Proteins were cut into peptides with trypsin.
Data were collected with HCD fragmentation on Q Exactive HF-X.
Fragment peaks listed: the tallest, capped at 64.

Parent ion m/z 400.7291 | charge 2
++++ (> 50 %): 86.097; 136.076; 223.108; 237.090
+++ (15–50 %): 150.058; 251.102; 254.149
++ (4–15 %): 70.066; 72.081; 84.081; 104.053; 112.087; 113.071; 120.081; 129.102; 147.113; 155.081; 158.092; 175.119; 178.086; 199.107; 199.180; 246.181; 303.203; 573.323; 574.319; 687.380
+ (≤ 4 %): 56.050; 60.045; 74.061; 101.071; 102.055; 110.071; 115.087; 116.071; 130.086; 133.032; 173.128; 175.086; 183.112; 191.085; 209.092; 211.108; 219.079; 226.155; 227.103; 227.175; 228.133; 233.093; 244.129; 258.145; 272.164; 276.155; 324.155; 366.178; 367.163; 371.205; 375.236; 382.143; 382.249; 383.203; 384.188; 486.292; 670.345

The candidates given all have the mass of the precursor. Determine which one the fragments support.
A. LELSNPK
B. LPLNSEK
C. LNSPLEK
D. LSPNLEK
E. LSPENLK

Option C, LNSPLEK. Totals of matched b and y ions: 2 for A, 3 for B, 5 for C, 3 for D and 2 for E.

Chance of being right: 0.95
Identified fragments:
- 60.045: imm(S)
- 70.066: imm(P)
- 84.081: imm(K-NH3)
- 86.097: imm(L/I)
- 102.055: imm(E)
- 129.102: y1-H2O
- 130.086: y1-NH3
- 147.113: y1
- 211.108: b2-NH3
- 228.133: b2
- 258.145: y2-H2O
- 276.155: y2
- 486.292: y4
- 573.323: y5
- 670.345: y6-NH3